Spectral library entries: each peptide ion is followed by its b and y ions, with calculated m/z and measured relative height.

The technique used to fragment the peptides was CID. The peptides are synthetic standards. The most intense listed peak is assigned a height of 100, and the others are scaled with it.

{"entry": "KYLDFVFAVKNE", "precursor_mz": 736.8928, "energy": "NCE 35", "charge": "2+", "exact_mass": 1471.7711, "mz": [1083.587, 663.366, 953.509, 520.277, 390.198, 707.372, 1211.682, 766.413, 984.519, 913.482, 1344.683, 1181.620, 560.304, 806.441, 1068.536, 672.845, 489.267, 262.103, 667.345, 405.250, 292.166, 606.345, 457.245, 492.763, 542.297], "I": [100, 45, 42, 33, 31, 31, 31, 29, 29, 24, 23, 18, 17, 15, 15, 14, 12, 11, 11, 5, 3, 3, 2, 2, 2], "label": ["b9", "b11 2+", "y8", "b4", "y3", "y6", "b10", "b6", "b8", "b7", "y11", "y10", "y5", "y7", "y9", "y11 2+", "y4", "y2", "b5", "b3", "b2", "b10 2+", "b7 2+", "b8 2+", "b9 2+"]}

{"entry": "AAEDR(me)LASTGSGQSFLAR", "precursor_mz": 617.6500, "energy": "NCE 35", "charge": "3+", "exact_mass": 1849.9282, "mz": [593.341, 506.309, 673.321, 778.421, 537.265, 565.775, 741.389, 721.399, 865.453, 359.240, 629.805, 922.474, 803.397, 838.916, 512.265, 555.781, 828.421, 929.469, 493.749, 854.934, 246.156, 557.268, 746.855, 461.741, 465.238, 371.198, 986.490, 670.352, 389.714, 433.230, 591.299, 414.714, 361.203, 1073.522, 1023.522, 1110.554, 1130.544, 732.900, 790.413, 175.119, 335.680, 387.151, 647.841, 272.124, 890.453], "I": [100, 67, 64, 56, 53, 50, 50, 42, 33, 31, 31, 31, 29, 29, 27, 25, 25, 25, 21, 21, 19, 19, 19, 15, 15, 14, 13, 11, 10, 10, 10, 7, 6, 6, 5, 5, 5, 4, 3, 2, 2, 2, 2, 1, 1], "label": ["y5", "y4", "b14 2+", "y7", "b11 2+", "b12 2+", "b7", "y6", "y8", "y3", "b13 2+", "y9", "b16 2+", "b17 2+", "y10 2+", "y11 2+", "b8", "b9", "b10 2+", "y16 2+", "y2", "b5", "b15 2+", "y9 2+", "b9 2+", "b7 2+", "b10", "b6", "y7 2+", "y8 2+", "y12 2+", "b8 2+", "y6 2+", "b11", "y10", "y11", "b12", "y14 2+", "y15 2+", "y1", "b6 2+", "b4", "y13 2+", "b3", "y17 2+"]}

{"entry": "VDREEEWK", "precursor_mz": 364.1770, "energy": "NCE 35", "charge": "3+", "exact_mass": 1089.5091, "mz": [496.228, 438.714, 333.192, 215.103, 315.148, 462.235, 379.669], "I": [100, 15, 7, 2, 2, 2, 1], "label": ["y7 2+", "y6 2+", "y2", "b2", "b5 2+", "y3", "b6 2+"]}

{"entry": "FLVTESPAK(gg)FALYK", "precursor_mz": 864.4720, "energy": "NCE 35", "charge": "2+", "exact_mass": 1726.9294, "mz": [1138.625, 1051.594, 734.396, 1368.716, 684.862, 641.366, 1267.668, 569.816, 526.300, 677.350, 1087.578, 310.176, 494.297, 883.504, 1418.768, 1467.784, 261.160, 360.228, 423.260, 590.318, 791.419, 954.541, 1581.831, 461.276, 845.440, 1305.684, 1234.647, 477.774, 634.338, 544.293, 709.888, 617.827, 774.403], "I": [100, 96, 52, 41, 38, 31, 28, 17, 12, 10, 10, 9, 9, 9, 9, 9, 8, 8, 7, 7, 7, 6, 6, 5, 5, 5, 4, 3, 3, 2, 2, 1, 1], "label": ["y9", "y8", "y12 2+", "y11", "y11 2+", "y5", "y10", "y9 2+", "y8 2+", "b6", "b9", "y2", "y4", "y6", "b12", "y12", "b2", "b3", "y3", "b5", "b13 2+", "y7", "b13", "b4", "b8", "b11", "b10", "y7 2+", "y10 2+", "b9 2+", "b12 2+", "b10 2+", "b7"]}

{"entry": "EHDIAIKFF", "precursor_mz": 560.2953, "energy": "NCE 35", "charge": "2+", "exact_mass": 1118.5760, "mz": [441.250, 477.756, 625.371, 313.155, 679.341, 853.482, 807.436, 267.109, 495.774, 738.455, 382.136, 495.220, 566.257, 166.086, 554.334, 954.504, 404.222, 427.245], "I": [100, 95, 70, 68, 65, 54, 29, 25, 24, 21, 18, 17, 9, 6, 6, 5, 2, 1], "label": ["y3", "b8 2+", "y5", "y2", "b6", "y7", "b7", "b2", "y8 2+", "y6", "b3", "b4", "b5", "y1", "y4", "b8", "b7 2+", "y7 2+"]}

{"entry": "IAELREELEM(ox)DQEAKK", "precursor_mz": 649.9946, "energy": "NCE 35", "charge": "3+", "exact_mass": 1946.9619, "mz": [882.428, 917.946, 817.906, 841.441, 954.525, 718.373, 865.408, 1083.568, 554.271, 603.346, 433.208, 801.869, 761.364, 994.451, 1345.630, 583.356, 618.792, 837.388, 346.245, 475.287, 542.288, 615.805, 712.399, 901.435, 302.177, 314.171, 497.729, 673.319, 737.348, 1230.604, 185.128, 275.208, 359.690, 421.224, 427.255, 477.766, 683.314, 1107.535, 356.703, 1602.732, 1673.769], "I": [100, 92, 35, 33, 18, 15, 15, 15, 14, 14, 13, 13, 9, 7, 7, 6, 6, 6, 5, 5, 5, 5, 5, 5, 4, 4, 4, 4, 3, 3, 2, 2, 2, 2, 2, 2, 2, 2, 1, 1, 1], "label": ["y14 2+", "y15 2+", "y13 2+", "b7", "b8", "y6", "y7", "b9", "y9 2+", "y5", "y7 2+", "b13 2+", "y12 2+", "y8", "b11", "b5", "y10 2+", "b14 2+", "y3", "y4", "b9 2+", "b10 2+", "b6", "b15 2+", "y5 2+", "b3", "y8 2+", "b11 2+", "b12 2+", "b10", "b2", "y2", "y6 2+", "b7 2+", "b4", "b8 2+", "y11 2+", "y9", "b6 2+", "b13", "b14"]}

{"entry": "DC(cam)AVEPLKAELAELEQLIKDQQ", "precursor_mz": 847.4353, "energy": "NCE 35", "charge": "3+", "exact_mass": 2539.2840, "mz": [1012.024, 1197.615, 955.482, 1076.072, 518.257, 1133.585, 898.940, 631.341, 390.162, 501.267, 814.430, 372.716, 713.848, 744.425, 770.390, 1001.526, 613.808, 714.391, 785.350, 872.484, 913.445, 983.546, 984.482, 1133.120, 575.213, 649.326, 878.478, 935.020, 1048.068, 1113.525, 1426.688, 1097.602, 1114.610, 1226.609, 1297.646], "I": [100, 92, 51, 48, 17, 16, 12, 10, 6, 6, 5, 4, 4, 4, 4, 4, 3, 3, 3, 3, 3, 3, 3, 3, 2, 2, 2, 2, 2, 2, 2, 1, 1, 1, 1], "label": ["b18 2+", "b21 2+", "b17 2+", "b19 2+", "y4", "b20 2+", "b16 2+", "y5", "y3", "y8 2+", "y14 2+", "y6 2+", "b13 2+", "y6", "b14 2+", "y8", "b11 2+", "y12 2+", "b7", "y7", "b8", "y17 2+", "b9", "y20 2+", "b5", "b12 2+", "y15 2+", "y16 2+", "y18 2+", "b10", "b13", "y19 2+", "y9", "b11", "b12"]}

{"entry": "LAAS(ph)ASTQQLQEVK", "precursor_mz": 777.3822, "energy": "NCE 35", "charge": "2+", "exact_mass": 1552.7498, "mz": [1060.563, 744.425, 616.366, 503.282, 973.531, 872.484, 375.224, 1407.652, 720.840, 1131.600, 685.322, 423.164, 1179.541, 246.181, 1051.482, 1298.599, 1308.583, 566.304, 649.803, 938.398, 256.166, 581.233, 810.339, 494.201, 487.269, 530.785, 1369.636], "I": [100, 88, 66, 63, 62, 51, 32, 31, 27, 22, 20, 16, 16, 15, 15, 12, 12, 11, 10, 10, 9, 8, 8, 7, 4, 4, 2], "label": ["y9", "y6", "y5", "y4", "y8", "y7", "y3", "b13", "y13 2+", "y10", "y12 2+", "b4", "b11", "y2", "b10", "y11", "b12", "y10 2+", "y11 2+", "b9", "b3", "b6", "b8", "b5", "y8 2+", "y9 2+", "y12"]}

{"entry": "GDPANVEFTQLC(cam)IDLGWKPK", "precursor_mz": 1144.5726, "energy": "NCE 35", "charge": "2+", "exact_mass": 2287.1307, "mz": [1058.548, 1059.474, 728.445, 1116.587, 1229.671, 1458.777, 1605.846, 729.892, 843.472, 1734.888, 1560.700, 615.361, 974.503, 1357.730, 554.257, 830.368, 956.556, 1172.558, 372.261, 683.299, 917.482, 931.416, 1445.673, 1673.784, 1833.957], "I": [100, 43, 12, 10, 8, 8, 7, 6, 6, 6, 5, 4, 4, 4, 3, 3, 3, 3, 2, 2, 2, 2, 1, 1, 1], "label": ["y18 2+", "b10", "y6", "y9", "y10", "y12", "y13", "y12 2+", "y7", "y14", "b14", "y5", "y16 2+", "y11", "b6", "b8", "y8", "b11", "y3", "b7", "y15 2+", "b9", "b13", "b15", "y15"]}

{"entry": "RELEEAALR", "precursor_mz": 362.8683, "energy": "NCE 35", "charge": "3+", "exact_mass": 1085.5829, "mz": [430.277, 400.201, 329.164, 288.203, 175.119, 528.278, 657.320, 215.642, 399.235, 344.685, 264.642, 280.164, 465.748, 559.320, 286.151, 359.240, 456.743, 180.124, 728.357, 143.579, 200.121], "I": [100, 72, 58, 53, 50, 50, 50, 42, 42, 39, 36, 33, 33, 33, 8, 8, 8, 6, 6, 3, 3], "label": ["y4", "b7 2+", "b5 2+", "y2", "y1", "b4", "b5", "y4 2+", "b3", "y6 2+", "b4 2+", "y5 2+", "y8 2+", "y5", "b2", "y3", "b8 2+", "y3 2+", "b6", "b2 2+", "b3 2+"]}

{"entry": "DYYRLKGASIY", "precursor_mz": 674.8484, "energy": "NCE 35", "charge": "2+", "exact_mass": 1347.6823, "mz": [617.335, 839.441, 967.500, 584.311, 711.346, 598.262, 535.803, 638.351, 484.253, 527.769, 510.256, 1054.532, 279.098, 896.462, 295.165, 907.536, 1070.599, 751.435, 442.161, 382.197, 420.224, 448.735, 453.234, 454.272, 1167.616], "I": [100, 62, 34, 25, 23, 20, 14, 12, 11, 10, 8, 8, 7, 7, 6, 5, 5, 4, 3, 2, 2, 2, 2, 2, 2], "label": ["y10 2+", "b6", "b8", "b10 2+", "b5", "b4", "y9 2+", "y6", "b8 2+", "b9 2+", "y5", "b9", "b2", "b7", "y2", "y8", "y9", "y7", "b3", "y3", "b6 2+", "b7 2+", "y4", "y8 2+", "b10"]}